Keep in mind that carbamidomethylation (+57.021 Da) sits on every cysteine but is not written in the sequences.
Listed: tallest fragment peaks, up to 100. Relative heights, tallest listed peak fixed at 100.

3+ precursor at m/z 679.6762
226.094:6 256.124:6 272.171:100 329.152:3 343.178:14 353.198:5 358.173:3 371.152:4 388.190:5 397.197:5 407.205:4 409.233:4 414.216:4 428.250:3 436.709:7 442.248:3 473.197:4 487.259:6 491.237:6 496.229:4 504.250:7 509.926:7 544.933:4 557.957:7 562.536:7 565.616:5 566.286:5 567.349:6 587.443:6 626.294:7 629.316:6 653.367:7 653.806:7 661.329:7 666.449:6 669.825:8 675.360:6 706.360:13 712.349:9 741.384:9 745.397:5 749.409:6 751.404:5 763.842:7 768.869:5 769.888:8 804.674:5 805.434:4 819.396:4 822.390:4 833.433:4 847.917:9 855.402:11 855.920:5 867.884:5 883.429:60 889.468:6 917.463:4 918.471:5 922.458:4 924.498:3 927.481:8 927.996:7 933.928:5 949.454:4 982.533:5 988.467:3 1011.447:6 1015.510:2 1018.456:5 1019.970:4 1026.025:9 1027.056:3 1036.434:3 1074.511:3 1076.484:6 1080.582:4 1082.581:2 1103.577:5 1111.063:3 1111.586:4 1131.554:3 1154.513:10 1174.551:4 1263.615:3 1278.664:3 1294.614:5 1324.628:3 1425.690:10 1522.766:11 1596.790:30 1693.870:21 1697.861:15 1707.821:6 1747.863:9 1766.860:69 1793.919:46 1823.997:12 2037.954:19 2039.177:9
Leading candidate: GWVVGIHTISDQDNKDPR [very likely]
Mods: none | Chemical formula: C88H137N27O29 | Bonds covered: 8 of 17 | Protein match: Pappalysin-1 (PAPPA, Q13219) | Measured neutral mass: 2036.007 Da | Order not fixed by the main ion series: G1-W2, T8-D11, Q12-D16, P17-R18
Peak identities:
226.094: b2-H2O+
272.171: y2+
343.178: b3+
358.173: internal DNK
436.709: y7++
442.248: b4+
473.197: internal DNKD
749.409: b7+
769.888: y13++
847.917: y15++
855.402: y7-NH3+
883.429: b16++
1425.690: y12+
1747.863: b16-H2O+
1793.919: y16+

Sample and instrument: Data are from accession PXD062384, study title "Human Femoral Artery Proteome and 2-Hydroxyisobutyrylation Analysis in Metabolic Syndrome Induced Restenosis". Sample origin: Homo sapiens. Tissue ground in liquid nitrogen, lysed in Triton X-100 buffer with protease inhibitors, acetone precipitated, trypsin digested, reduced and alkylated, desalted on Strata X SPE; Khib peptide enrichment for the modification analysis; timsTOF Pro LC-MS/MS. Enzyme used for proteolysis: trypsin. The spectra were recorded on timsTOF Pro. Processing: isotope clusters collapsed and converted to charge 1; other peaks left as measured.